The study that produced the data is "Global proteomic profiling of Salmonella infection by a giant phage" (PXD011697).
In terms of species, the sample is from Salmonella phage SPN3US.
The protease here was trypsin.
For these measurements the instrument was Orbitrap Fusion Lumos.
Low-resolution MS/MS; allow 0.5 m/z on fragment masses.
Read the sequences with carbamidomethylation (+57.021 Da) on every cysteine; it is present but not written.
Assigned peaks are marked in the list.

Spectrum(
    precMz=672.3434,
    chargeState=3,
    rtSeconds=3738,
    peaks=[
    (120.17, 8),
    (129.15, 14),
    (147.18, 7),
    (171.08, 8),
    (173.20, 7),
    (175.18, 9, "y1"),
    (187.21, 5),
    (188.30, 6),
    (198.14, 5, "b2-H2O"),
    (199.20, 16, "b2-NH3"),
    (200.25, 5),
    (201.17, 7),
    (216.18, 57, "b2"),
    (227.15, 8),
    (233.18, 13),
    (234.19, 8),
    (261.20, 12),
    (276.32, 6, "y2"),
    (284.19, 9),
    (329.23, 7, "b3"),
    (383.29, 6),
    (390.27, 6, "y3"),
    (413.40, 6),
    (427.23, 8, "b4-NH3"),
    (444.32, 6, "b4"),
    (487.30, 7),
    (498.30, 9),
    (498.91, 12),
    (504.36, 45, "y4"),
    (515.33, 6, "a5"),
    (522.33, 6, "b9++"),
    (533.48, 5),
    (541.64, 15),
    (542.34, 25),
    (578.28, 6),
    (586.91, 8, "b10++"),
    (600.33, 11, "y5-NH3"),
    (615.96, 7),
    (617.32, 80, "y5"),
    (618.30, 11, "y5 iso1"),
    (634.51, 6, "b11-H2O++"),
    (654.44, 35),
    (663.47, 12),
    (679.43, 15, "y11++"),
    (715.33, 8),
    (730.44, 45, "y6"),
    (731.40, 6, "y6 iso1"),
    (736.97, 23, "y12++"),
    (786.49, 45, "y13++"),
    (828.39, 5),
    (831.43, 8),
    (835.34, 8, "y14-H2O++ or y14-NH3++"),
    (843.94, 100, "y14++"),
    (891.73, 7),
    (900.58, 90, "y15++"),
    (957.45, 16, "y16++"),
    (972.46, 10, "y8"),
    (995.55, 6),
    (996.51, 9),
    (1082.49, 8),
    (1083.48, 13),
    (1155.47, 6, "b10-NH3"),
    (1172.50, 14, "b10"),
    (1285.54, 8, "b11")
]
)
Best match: TNLDVDRNDELIINNTR
P(correct): 99%
PTMs: none | Error: +0.2 ppm | Share of listed intensity explained: 67% | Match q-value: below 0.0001 | Source protein: Putative virion structural protein 2 (SPN3US_0048, G5DEE1) | Measured neutral mass: 2014.008 Da | Order not shown by the fragments: R7-D9